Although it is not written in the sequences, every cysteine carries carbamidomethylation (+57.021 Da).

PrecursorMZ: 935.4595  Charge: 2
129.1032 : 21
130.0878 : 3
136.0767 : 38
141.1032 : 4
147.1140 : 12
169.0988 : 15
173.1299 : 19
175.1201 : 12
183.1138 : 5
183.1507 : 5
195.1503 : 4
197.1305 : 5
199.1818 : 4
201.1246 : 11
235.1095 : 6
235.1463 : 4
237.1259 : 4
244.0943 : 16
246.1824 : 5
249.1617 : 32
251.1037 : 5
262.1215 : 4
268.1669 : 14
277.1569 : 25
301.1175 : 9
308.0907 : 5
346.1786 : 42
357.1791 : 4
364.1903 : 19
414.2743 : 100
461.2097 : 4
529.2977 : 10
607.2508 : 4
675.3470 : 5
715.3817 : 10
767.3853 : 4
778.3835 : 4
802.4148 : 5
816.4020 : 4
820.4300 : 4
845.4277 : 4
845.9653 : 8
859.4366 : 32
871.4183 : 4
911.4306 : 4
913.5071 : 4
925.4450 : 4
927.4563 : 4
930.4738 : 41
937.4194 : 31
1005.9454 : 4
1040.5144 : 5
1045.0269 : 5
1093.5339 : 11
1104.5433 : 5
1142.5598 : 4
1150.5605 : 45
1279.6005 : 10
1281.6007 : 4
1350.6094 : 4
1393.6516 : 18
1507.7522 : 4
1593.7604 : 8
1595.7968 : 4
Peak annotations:
- 147.11: y1
- 246.18: y2
- 414.27: y4
- 529.30: y5
- 715.38: y6
- 802.41: y7
- 859.44: y8
- 930.47: y9
- 1093.53: y10
- 1150.56: y11
- 1279.60: y12
- 1393.65: y13
- 1593.76: y15
- 277.16: b2
- 364.19: b3
- 129.10: y1-H2O
- 130.09: y1-NH3
- 346.18: b3-H2O
- 249.16: a2
- 141.10: internal PA-CO
- 169.10: internal PA
- 173.13: internal SI-CO
- 183.11: internal SI-H2O
- 201.12: internal SI
- 235.11: internal YA
- 244.09: internal NE
- 251.10: internal YS
- 268.17: internal PAV
- 301.12: internal NEG
- 357.18: internal INE
- 136.08: immonium Y
Sequences that fit: {"IYSINEGYAGSWDPAVK": "very strong"}
Formula: C86H124N20O27; Theoretical neutral mass: 1868.8945 Da; Precursor error: +5.3 ppm; Share of listed intensity explained: 77%; Observed mass: 1868.904 Da

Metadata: Organisms in this study: Ixodes scapularis and Oryctolagus cuniculus. Sample conditions: extract: urea protein extract, trypsin digest. Cleavage enzyme: trypsin. Instrument = Q Exactive HF.